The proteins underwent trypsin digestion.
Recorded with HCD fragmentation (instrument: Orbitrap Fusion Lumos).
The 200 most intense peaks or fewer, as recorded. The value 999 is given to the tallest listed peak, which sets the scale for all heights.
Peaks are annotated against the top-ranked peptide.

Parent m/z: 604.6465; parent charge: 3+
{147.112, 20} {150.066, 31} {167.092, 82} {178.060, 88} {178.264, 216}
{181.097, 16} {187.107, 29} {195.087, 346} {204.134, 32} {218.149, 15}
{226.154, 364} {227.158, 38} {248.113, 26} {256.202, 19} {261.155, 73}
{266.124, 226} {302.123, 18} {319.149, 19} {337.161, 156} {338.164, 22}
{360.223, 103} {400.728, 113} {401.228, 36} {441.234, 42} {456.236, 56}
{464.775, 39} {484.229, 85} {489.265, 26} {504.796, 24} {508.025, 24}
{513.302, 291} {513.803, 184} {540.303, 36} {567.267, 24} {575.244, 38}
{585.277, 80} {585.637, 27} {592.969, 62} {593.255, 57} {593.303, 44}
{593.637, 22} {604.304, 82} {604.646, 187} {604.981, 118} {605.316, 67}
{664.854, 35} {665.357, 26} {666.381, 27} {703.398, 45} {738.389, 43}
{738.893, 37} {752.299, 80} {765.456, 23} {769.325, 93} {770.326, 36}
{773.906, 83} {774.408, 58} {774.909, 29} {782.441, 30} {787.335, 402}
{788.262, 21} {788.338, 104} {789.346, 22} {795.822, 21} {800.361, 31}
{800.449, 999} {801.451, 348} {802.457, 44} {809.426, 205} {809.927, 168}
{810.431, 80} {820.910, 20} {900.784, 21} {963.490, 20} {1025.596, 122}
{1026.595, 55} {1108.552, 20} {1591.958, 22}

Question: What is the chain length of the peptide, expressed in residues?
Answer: Residue count: 18.

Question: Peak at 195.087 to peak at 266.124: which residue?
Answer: The two peaks differ by 71.037; this matches alanine (A), residue mass 71.037.

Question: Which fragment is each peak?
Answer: 147.112 -> y1 +K, 204.134 -> y2 +G, 261.155 -> y3 +G, 360.223 -> y4 +V, 489.265 -> y5 +E, 703.398 -> y7 +TI, 800.449 -> y8 +P, 400.728 -> y8++, 464.775 -> y9++ +K, 1025.596 -> y10 +P, 513.302 -> y10++, 664.854 -> y13++ +TSD, 738.389 -> y14++ +F, 773.906 -> y15++ +A, 809.426 -> y16++ +A, 585.637 -> y17+++ +H, 195.087 -> b2 +GH, 266.124 -> b3 +A, 337.161 -> b4 +A, 484.229 -> b5 +F, 585.277 -> b6 +T, 787.335 -> b8 +SD, 187.107 -> y2-NH3, 782.441 -> y8-H2O, 248.113 -> b3-H2O, 319.149 -> b4-H2O, 567.267 -> b6-H2O, 769.325 -> b8-H2O, 167.092 -> a2, 456.236 -> a5, 604.646 -> parent+++, 226.154 -> int(PK), 441.234 -> int(PTIE), 540.303 -> int(PTIEV), 666.381 -> int(PKPTIE), 227.158 -> int(PK) 13C, 338.164 -> b4 13C, 401.228 -> y8++ 13C, 513.803 -> y10++ 13C, 604.981 -> parent+++ 13C, 605.316 -> parent+++ 13C2, 665.357 -> y13++ 13C, 738.893 -> y14++ 13C, 770.326 -> b8-H2O 13C, 774.408 -> y15++ 13C, 774.909 -> y15++ 13C2, 788.338 -> b8 13C, 789.346 -> b8 13C2, 801.451 -> y8 13C, 802.457 -> y8 13C2, 809.927 -> y16++ 13C, 810.431 -> y16++ 13C2, 1026.595 -> y10 13C

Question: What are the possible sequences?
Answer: {"GHAAFTSDPKPTIEVGGK": "secure, 99%"}